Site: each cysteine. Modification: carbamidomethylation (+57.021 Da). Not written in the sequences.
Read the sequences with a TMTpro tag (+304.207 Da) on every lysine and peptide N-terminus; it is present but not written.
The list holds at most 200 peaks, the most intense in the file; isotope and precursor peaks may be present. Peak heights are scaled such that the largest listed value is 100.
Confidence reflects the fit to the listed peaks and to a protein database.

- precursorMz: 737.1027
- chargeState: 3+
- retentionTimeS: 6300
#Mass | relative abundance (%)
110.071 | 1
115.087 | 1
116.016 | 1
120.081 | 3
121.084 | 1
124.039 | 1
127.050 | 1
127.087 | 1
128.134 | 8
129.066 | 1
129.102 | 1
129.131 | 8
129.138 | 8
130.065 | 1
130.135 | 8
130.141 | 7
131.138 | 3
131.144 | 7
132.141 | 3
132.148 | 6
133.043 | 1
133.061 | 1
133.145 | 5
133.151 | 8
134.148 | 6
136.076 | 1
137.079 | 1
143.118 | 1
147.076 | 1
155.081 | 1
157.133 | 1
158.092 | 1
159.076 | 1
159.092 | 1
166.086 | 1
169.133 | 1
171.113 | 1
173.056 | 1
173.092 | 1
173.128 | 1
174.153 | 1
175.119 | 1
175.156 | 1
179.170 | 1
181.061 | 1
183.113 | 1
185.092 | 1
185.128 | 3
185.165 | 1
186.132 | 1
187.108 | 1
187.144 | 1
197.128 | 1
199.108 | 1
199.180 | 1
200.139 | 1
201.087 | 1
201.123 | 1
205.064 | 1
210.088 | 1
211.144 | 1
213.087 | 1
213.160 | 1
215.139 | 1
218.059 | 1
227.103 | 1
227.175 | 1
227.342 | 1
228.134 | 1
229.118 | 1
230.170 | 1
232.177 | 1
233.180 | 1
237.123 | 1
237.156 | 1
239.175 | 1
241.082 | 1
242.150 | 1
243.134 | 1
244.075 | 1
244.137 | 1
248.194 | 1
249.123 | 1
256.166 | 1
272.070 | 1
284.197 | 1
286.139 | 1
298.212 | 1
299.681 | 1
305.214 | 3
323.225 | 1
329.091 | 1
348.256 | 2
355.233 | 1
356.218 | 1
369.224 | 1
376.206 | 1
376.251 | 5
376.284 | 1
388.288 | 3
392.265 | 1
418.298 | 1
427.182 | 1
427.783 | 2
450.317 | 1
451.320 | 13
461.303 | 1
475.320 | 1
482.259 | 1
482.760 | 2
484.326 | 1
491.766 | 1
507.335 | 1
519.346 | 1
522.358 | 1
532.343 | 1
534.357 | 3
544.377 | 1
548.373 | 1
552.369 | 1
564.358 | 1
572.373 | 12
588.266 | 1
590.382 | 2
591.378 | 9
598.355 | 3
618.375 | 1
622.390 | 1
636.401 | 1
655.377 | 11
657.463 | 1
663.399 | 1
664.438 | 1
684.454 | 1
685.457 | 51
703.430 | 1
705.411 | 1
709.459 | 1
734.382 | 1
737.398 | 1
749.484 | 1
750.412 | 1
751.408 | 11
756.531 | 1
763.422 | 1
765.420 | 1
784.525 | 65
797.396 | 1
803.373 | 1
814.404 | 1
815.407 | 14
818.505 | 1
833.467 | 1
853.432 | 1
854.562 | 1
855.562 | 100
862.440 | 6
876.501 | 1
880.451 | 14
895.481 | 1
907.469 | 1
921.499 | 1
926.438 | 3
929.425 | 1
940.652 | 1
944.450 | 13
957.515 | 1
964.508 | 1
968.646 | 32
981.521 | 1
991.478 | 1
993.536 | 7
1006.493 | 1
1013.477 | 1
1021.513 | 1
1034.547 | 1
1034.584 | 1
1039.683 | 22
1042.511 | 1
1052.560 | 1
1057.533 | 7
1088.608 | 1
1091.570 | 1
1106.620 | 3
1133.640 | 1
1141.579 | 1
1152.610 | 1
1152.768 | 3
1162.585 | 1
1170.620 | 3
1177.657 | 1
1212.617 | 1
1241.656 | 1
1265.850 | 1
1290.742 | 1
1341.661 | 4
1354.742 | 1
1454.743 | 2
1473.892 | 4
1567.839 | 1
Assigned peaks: 451.320 [y1], 598.355 [y2], 299.681 [y2^2], 655.377 [y3], 815.407 [y4], 944.450 [y5], 1057.533 [y6], 1170.620 [y7], 1241.656 [y8], 1354.742 [y9], 376.251 [b1], 572.373 [b3], 685.457 [b4], 784.525 [b5], 855.562 [b6], 968.646 [b7], 1039.683 [b8], 1152.768 [b9], 1265.850 [b10], 534.357 [y2-CH4SO], 591.378 [y3-CH4SO], 751.408 [y4-CH4SO], 797.396 [y4-H2O], 880.451 [y5-CH4SO], 926.438 [y5-H2O], 993.536 [y6-CH4SO], 1106.620 [y7-CH4SO], 1152.610 [y7-H2O], 1177.657 [y8-CH4SO], 1290.742 [y9-CH4SO], 348.256 [a1], 544.377 [a3], 657.463 [a4], 756.531 [a5], 940.652 [a7], 143.118 [int VA-CO], 157.133 [int AL-CO], 169.133 [int PV-CO], 171.113 [int VA], 185.128 [int AL], 185.165 [int VL-CO], 197.128 [int PV], 199.180 [int LI-CO], 205.064 [int GM(+15.99)], 213.160 [int VL], 215.139 [int IE-CO], 218.059 [int CG], 227.175 [int LI], 243.134 [int IE], 256.166 [int ALA], 284.197 [int LVA], 298.212 [int LAL], 355.233 [int VALA], 356.218 [int LIE], 133.043 [C(cam) immonium], 305.214 [whole tag], 128.134 [tag reporter], 129.131 [tag reporter], 129.138 [tag reporter], 130.135 [tag reporter], 130.141 [tag reporter], 131.138 [tag reporter], 131.144 [tag reporter], 132.141 [tag reporter], 132.148 [tag reporter], 133.145 [tag reporter], 133.151 [tag reporter], 134.148 [tag reporter], 186.132 [int AL isotope], 244.137 [int IE isotope]
Likeliest peptide: APVLVALALIECGM(+15.99)K
Confidence in the match: 99%
Modifications: oxidation on M14; Explained intensity: 86%; Backbone bonds with an ion: 13 of 14; Neutral mass: 2208.286 Da; Order not fixed by the main ion series: P2-V3

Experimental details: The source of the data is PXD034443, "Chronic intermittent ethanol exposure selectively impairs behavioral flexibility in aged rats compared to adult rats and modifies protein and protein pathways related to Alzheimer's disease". organism=Rattus norvegicus. Recorded for this sample: material: hippocampus; time: aged (70 weeks old at start); tmt mix: ethanol gavage and water gavage rats; fraction: 2. Protein digestion was performed with trypsin. Mass spectrometer used: Q Exactive HF.